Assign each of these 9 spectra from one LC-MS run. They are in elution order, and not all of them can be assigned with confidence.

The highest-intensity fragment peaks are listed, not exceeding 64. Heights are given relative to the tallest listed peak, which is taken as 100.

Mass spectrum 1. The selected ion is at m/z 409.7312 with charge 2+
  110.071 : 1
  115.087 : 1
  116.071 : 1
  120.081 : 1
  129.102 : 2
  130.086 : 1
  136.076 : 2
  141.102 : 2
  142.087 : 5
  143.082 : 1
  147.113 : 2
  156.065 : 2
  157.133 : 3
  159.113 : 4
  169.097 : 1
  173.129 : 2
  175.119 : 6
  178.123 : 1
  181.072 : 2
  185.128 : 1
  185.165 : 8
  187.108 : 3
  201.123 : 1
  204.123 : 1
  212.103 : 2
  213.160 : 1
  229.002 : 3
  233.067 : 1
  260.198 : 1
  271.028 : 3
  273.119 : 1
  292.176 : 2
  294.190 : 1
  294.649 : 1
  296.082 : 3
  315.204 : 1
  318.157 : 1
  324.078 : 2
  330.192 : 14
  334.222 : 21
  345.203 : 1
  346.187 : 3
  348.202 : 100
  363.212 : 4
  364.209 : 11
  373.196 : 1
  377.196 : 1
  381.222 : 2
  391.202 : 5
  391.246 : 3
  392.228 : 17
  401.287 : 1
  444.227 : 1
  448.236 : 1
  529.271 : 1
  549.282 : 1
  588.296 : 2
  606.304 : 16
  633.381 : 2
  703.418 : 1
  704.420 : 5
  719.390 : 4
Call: VLGTAMAR
Conf.: 0.90
Peak identities: y1 at 175.119 | a2 at 185.165 | b2 at 213.160 | y6-H2O²⁺ at 294.649 | y3 at 377.196 | y4 at 448.236 | y5 at 549.282 | y6-H2O at 588.296 | y6 at 606.304 | y7 at 719.390

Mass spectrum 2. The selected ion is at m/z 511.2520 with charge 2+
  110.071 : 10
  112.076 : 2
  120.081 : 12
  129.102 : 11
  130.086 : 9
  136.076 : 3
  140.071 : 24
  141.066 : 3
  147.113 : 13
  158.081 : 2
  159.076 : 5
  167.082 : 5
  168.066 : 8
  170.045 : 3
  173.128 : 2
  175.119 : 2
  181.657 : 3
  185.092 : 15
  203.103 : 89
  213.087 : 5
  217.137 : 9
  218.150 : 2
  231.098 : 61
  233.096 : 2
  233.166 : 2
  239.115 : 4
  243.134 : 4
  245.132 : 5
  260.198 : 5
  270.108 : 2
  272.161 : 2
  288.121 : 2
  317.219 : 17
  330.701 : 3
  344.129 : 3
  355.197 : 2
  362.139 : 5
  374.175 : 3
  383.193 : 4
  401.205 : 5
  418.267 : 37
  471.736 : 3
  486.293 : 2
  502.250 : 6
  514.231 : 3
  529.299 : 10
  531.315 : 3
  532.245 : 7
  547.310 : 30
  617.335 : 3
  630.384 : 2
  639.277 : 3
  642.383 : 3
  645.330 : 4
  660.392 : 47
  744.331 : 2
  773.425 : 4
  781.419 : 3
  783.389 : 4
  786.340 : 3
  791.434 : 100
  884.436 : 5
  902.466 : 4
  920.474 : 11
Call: HTTESTFAK
Conf.: 0.90
Peak identities: immonium H at 110.071 | immonium F at 120.081 | y1-H2O at 129.102 | y1-NH3 at 130.086 | y1 at 147.113 | y2 at 218.150 | b2 at 239.115 | y7-H2O²⁺ at 383.193 | precursor-H2O²⁺ at 502.250 | b6-H2O at 639.277 | y7 at 783.389 | b7-H2O at 786.340 | y8 at 884.436
Probable second peptide in the scan: TEMLETGLK (2+, m/z 511.27): b2 at 231.098 | y2 at 260.198 | y3 at 317.219 | b3 at 362.139 | y4 at 418.267 | y5 at 547.310 | y6 at 660.392 | y7 at 791.434 | y8 at 920.474

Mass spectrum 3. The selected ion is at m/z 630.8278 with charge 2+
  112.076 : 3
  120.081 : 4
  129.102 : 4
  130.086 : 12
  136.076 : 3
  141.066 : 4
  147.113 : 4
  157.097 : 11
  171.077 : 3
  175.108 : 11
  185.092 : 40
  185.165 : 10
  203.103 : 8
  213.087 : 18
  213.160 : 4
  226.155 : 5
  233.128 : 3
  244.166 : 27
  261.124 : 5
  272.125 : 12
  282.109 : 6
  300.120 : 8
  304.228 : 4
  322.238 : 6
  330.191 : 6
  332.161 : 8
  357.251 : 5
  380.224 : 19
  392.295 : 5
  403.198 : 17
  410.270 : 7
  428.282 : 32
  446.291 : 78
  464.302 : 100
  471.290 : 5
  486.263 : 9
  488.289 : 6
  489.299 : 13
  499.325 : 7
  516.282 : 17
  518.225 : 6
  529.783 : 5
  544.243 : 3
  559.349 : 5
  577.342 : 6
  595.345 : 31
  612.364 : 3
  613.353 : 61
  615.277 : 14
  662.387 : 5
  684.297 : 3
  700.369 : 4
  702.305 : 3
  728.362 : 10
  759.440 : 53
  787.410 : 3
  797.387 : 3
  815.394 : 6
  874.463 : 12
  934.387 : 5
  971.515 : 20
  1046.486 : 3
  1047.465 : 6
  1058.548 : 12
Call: TTSPDPYAALPK
Conf.: 0.99
Peak identities: y1-H2O at 129.102 | y1-NH3 at 130.086 | immonium Y at 136.076 | y1 at 147.113 | a2 at 175.108 | b2-H2O at 185.092 | b2 at 203.103 | y2-H2O at 226.155 | y2 at 244.166 | b3-H2O at 272.125 | int. SPD-H2O at 282.109 | int. SPD at 300.120 | int. PYA at 332.161 | y3 at 357.251 | y7²⁺ at 380.224 | int. PYAA at 403.198 | y4 at 428.282 | y9²⁺ at 486.263 | y5 at 499.325 | int. PYAAL at 516.282 | y10²⁺ at 529.783 | int. PDPYA at 544.243 | int. PDPYAA at 615.277 | y6 at 662.387 | y7 at 759.440 | y8 at 874.463 | y9 at 971.515 | y10 at 1058.548

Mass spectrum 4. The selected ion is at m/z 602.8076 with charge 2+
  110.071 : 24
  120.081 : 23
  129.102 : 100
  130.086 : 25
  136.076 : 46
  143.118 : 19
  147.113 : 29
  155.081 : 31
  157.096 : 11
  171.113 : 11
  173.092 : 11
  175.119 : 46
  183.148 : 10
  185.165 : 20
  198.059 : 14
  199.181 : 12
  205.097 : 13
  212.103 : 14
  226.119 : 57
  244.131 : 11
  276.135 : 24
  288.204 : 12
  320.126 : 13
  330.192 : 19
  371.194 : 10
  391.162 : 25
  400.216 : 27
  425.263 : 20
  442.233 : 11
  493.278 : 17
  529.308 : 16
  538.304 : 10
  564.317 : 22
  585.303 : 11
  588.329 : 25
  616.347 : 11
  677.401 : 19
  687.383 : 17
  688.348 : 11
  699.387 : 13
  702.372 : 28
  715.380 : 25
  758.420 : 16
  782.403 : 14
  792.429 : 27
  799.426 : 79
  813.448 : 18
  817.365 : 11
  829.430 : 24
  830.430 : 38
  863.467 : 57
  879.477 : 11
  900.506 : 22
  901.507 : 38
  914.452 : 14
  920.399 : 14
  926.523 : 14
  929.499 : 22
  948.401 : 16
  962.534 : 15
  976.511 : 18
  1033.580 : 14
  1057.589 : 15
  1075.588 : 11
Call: M(+15.99)MITLDHVTK
Conf.: 0.70
Not ruled out: MM(+15.99)ITLDHVTK, 0.20
Peak identities for the first candidate: immonium H at 110.071 | y1-H2O at 129.102 | y1-NH3 at 130.086 | y1 at 147.113 | y7 at 813.448 | y8 at 926.523 | y9 at 1057.589
Probable second peptide in the scan: ATAVADIAAQFK (2+, m/z 603.33): b2 at 173.092 | b3 at 244.131 | y4 at 493.278 | y5 at 564.317 | y6 at 677.401 | y7 at 792.429 | y8 at 863.467 | y9 at 962.534

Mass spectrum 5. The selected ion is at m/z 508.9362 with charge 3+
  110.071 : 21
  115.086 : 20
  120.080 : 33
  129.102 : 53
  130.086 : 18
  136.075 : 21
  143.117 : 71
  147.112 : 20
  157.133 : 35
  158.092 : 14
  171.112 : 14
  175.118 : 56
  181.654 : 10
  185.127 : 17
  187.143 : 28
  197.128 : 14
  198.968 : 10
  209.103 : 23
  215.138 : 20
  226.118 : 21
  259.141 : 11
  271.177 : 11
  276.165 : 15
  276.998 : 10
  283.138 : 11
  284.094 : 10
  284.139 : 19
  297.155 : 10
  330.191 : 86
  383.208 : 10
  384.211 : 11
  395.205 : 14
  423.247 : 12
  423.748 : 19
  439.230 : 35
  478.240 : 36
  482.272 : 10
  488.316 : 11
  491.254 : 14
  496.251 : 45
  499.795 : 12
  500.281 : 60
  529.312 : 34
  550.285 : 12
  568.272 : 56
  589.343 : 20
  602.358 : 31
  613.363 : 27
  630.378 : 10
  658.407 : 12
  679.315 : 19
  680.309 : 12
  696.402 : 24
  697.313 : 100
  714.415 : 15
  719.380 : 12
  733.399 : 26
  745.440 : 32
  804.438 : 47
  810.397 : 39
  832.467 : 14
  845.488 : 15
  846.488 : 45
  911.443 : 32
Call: HASVTPQAMNTVLR
Conf.: 0.99
Peak identities: immonium H at 110.071 | y1-NH3 at 158.092 | y1 at 175.118 | b2 at 209.103 | y2-NH3 at 271.177 | b6²⁺ at 297.155 | b4 at 395.205 | b5-H2O at 478.240 | y4 at 488.316 | b5 at 496.251 | y5 at 602.358 | y6 at 733.399 | y7 at 804.438

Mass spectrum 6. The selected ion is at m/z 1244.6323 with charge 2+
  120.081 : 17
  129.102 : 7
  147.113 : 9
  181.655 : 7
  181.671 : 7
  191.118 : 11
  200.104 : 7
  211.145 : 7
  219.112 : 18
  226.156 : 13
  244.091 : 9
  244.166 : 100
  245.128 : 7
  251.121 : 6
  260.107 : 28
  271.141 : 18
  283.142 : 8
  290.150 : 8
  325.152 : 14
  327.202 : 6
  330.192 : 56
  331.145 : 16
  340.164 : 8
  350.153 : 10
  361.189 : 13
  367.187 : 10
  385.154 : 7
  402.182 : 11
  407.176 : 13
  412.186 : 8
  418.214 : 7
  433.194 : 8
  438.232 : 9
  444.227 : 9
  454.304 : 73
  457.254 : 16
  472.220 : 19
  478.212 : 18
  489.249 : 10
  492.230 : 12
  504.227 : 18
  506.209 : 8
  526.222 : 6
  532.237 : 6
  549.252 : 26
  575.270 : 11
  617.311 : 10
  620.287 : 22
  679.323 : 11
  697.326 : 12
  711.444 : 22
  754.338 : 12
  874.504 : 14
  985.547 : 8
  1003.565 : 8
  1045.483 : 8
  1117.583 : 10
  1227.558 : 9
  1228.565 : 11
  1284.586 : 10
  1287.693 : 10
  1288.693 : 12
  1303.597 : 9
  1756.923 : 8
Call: AFMQAAIGPGQEGLDQYGSIPLPK
Conf.: 0.99
Peak identities: immonium F at 120.081 | y1-H2O at 129.102 | y1 at 147.113 | a2 at 191.118 | b2 at 219.112 | y2-H2O at 226.156 | y2 at 244.166 | int. QAA at 271.141 | int. PGQ at 283.142 | int. MQA at 331.145 | int. GPGQ at 340.164 | b3 at 350.153 | int. MQAA at 402.182 | int. FMQ at 407.176 | int. PGQE at 412.186 | y4 at 454.304 | b4 at 478.212 | b5 at 549.252 | b6 at 620.287 | y7 at 711.444 | y8 at 874.504 | y10 at 1117.583 | y12 at 1287.693 | y12 iso1 at 1288.693

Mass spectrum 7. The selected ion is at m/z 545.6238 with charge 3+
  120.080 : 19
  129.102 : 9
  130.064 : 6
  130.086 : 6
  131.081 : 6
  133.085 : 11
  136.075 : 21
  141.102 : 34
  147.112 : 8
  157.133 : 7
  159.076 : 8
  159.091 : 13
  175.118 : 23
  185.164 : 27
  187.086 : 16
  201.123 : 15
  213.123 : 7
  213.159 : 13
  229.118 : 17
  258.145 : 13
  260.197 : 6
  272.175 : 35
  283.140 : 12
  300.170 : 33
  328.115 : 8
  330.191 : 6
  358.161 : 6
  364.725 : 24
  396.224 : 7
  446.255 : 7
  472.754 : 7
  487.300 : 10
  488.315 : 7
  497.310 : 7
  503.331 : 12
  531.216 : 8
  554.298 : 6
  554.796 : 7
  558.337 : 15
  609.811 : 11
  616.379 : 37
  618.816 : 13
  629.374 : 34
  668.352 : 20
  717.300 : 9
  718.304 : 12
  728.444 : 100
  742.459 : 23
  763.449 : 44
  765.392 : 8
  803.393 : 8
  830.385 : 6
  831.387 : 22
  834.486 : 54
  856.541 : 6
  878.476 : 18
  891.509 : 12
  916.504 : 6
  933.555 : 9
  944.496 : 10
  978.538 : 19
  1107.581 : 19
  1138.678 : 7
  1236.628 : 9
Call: LWVEESYPQSLKR
Conf.: 0.99
Peak identities: immonium Y at 136.075 | immonium W at 159.091 | y1 at 175.118 | a2 at 272.175 | b2 at 300.170 | int. VEE at 358.161 | y6²⁺ at 364.725 | y7²⁺ at 446.255 | y4 at 503.331 | y9²⁺ at 554.298 | y9²⁺ iso1 at 554.796 | y10-H2O²⁺ at 609.811 | y10²⁺ at 618.816 | y11²⁺ at 668.352 | y6 at 728.444 | y7 at 891.509 | y8 at 978.538 | y9 at 1107.581 | y10 at 1236.628
Probable second peptide in the scan: LVAAAAPGQILAAAQLR (3+, m/z 545.33): b2 at 213.159 | y4 at 487.300 | b6 at 497.310 | y5 at 558.337 | y6 at 629.374 | y7 at 742.459

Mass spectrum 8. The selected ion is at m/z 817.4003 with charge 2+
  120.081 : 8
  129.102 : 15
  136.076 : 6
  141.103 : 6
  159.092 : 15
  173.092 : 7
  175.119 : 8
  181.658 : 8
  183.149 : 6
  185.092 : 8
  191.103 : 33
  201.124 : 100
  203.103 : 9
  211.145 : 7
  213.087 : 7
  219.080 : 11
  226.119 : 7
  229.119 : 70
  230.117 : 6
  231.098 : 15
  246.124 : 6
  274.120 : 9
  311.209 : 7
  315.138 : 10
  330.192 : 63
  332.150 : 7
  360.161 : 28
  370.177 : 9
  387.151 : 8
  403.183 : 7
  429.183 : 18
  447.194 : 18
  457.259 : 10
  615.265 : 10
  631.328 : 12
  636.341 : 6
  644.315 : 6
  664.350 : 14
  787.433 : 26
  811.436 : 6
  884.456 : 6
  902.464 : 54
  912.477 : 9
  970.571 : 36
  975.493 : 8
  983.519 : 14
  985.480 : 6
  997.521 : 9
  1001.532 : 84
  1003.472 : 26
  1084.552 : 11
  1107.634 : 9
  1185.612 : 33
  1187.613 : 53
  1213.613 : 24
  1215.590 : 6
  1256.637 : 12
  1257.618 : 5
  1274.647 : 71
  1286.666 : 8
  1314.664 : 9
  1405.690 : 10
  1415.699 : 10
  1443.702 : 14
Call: DLMSWVDRPITETA
Conf.: 0.99
Peak identities: immonium W at 159.092 | y2-H2O at 173.092 | int. PI-CO at 183.149 | y2 at 191.103 | a2 at 201.124 | int. TE-CO at 203.103 | int. PI at 211.145 | int. TE-H2O at 213.087 | int. MS at 219.080 | b2 at 229.119 | int. TE at 231.098 | int. SW-CO at 246.124 | int. SW at 274.120 | int. TET at 332.150 | b3 at 360.161 | y4-H2O at 403.183 | b4-H2O at 429.183 | b4 at 447.194 | b5-H2O at 615.265 | y6 at 631.328 | y7 at 787.433 | y8-H2O at 884.456 | y8 at 902.464 | y9-H2O at 983.519 | y9 at 1001.532 | b8 at 1003.472 | a10 at 1185.612 | y10 at 1187.613 | b10 at 1213.613 | y11-H2O at 1256.637 | y11-NH3 at 1257.618 | y11 at 1274.647 | a11 at 1286.666 | b11 at 1314.664 | y12 at 1405.690 | a12 at 1415.699 | b12 at 1443.702

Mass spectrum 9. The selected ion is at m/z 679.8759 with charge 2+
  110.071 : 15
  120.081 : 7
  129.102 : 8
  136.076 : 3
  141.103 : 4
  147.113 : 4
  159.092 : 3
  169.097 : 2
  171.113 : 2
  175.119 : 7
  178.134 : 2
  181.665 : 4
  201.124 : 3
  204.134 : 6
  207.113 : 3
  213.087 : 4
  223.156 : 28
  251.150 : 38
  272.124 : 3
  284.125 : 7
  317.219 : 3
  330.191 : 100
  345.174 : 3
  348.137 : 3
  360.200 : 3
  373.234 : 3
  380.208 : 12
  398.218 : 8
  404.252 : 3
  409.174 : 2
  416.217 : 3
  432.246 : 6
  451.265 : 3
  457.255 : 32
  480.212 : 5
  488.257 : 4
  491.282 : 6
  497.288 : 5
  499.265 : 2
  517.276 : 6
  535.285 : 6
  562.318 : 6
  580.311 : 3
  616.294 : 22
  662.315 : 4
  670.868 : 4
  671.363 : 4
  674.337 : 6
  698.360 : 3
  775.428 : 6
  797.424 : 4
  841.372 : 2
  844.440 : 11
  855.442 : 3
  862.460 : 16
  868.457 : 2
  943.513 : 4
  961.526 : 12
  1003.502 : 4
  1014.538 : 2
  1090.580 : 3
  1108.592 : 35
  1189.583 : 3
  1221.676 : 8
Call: HLFVSGGVASSLGK
Conf.: 0.99
Peak identities: immonium H at 110.071 | immonium F at 120.081 | y1-H2O at 129.102 | y1 at 147.113 | int. VA at 171.113 | int. SL at 201.124 | y2 at 204.134 | a2 at 223.156 | b2 at 251.150 | y3 at 317.219 | int. VASS at 345.174 | b3-H2O at 380.208 | b3 at 398.218 | y4 at 404.252 | y5 at 491.282 | b4 at 497.288 | y6 at 562.318 | precursor-H2O²⁺ at 670.868 | precursor-NH3²⁺ at 671.363 | b7 at 698.360 | y9 at 775.428 | b8 at 797.424 | y10-H2O at 844.440 | y10 at 862.460 | b9 at 868.457 | y11-H2O at 943.513 | y11 at 961.526 | y12-H2O at 1090.580 | y12 at 1108.592 | y13 at 1221.676

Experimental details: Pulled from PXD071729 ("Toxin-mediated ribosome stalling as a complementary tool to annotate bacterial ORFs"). Organism of origin: Mycobacterium tuberculosis H37Rv. Digested with trypsin. MS used: Orbitrap Eclipse.